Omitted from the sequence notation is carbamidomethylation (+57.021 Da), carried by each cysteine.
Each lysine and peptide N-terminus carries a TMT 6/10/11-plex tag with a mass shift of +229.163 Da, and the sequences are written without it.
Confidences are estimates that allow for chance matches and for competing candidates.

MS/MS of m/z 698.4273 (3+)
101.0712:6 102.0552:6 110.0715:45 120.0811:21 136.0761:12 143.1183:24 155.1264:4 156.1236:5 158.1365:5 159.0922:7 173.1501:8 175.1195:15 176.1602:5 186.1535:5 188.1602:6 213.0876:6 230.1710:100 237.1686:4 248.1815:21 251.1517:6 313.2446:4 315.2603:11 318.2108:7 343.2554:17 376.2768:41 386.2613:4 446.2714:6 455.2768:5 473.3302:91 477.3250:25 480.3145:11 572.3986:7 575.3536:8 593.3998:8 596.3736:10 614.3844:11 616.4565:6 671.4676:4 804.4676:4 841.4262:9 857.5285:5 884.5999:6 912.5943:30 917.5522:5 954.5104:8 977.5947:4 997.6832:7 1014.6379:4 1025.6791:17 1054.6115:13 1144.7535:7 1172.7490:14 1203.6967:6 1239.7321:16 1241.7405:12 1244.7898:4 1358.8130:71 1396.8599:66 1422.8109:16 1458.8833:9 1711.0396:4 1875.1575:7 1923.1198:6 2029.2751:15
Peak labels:
- 376.2768: y1 +K
- 473.3302: y2 +P
- 237.1686: y2(2+)
- 572.3986: y3 +V
- 671.4676: y4 +V
- 857.5285: y6 +AD
- 1422.8109: b8
- 912.5943: b4-CH4SO
- 1025.6791: b5-CH4SO
- 1172.7490: b6-CH4SO
- 1358.8130: b8-CH4SO
- 102.0552: immonium E
- 120.0811: immonium F
- 230.1710: intact tag
Shortlist:
- M[Oxidation]KIELFADVVPK, very likely
Calculated mass: 2092.2575 Da; Backbone bonds with an ion: 5 of 11; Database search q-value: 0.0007; Protein's organism: Homo sapiens

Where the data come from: The origin of the sample is Homo sapiens. Sample conditions: strain: iPSC line with NKX2-1 GFP and SFTPC tdTomato reporters; material: iPSC-derived alveolar epithelial type 2 cells; genotype: doxycycline-inducible KRAS G12D in AAVS1; extract: whole proteome; tmt mix: doxycycline vs vehicle. The protein sample was treated with trypsin for digestion. Measurements were performed with Q Exactive HF-X as the instrument. Multiply charged fragments may be listed at their singly charged m/z, since the data were charge-deconvoluted.